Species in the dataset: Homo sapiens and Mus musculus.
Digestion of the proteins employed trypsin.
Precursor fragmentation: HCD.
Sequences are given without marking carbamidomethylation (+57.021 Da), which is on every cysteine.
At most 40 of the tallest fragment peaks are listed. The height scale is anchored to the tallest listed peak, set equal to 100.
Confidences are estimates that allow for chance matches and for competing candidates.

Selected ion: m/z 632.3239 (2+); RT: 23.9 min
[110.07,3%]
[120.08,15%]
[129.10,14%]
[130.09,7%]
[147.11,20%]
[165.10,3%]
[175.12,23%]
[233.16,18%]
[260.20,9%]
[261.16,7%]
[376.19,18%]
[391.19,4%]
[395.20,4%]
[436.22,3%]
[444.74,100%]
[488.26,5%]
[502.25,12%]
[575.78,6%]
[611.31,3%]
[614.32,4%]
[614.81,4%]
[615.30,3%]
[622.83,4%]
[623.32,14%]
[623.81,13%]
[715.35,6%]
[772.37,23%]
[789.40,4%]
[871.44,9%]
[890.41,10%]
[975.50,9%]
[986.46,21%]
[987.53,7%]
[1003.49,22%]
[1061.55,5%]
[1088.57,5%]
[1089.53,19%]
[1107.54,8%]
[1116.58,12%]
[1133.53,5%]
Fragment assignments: 120.08 is imm. F, 175.12 is y1, 233.16 is a2, 261.16 is b2, 376.19 is b3, 391.19 is y3, 395.20 is y7^2, 436.22 is y8-NH3^2, 444.74 is y8^2, 502.25 is y9^2, 575.78 is y10^2, 623.32 is parent-H2O^2, 623.81 is parent-NH3^2, 715.35 is y6-NH3, 772.37 is y7-NH3, 789.40 is y7, 871.44 is y8-NH3, 986.46 is y9-NH3, 1003.49 is y9, 1089.53 is b10, 1133.53 is y10-NH3
Best match: LFDVGGQRSER (0.99)
Elemental formula: C53H86N18O18 | Monoisotopic mass: 1262.6367 Da | Precursor error: -2.8 ppm | Explained intensity: 72% | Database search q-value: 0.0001 | Neutral mass: 1262.633 Da | Order not fixed by the main ion series: G5-R8, S9-E10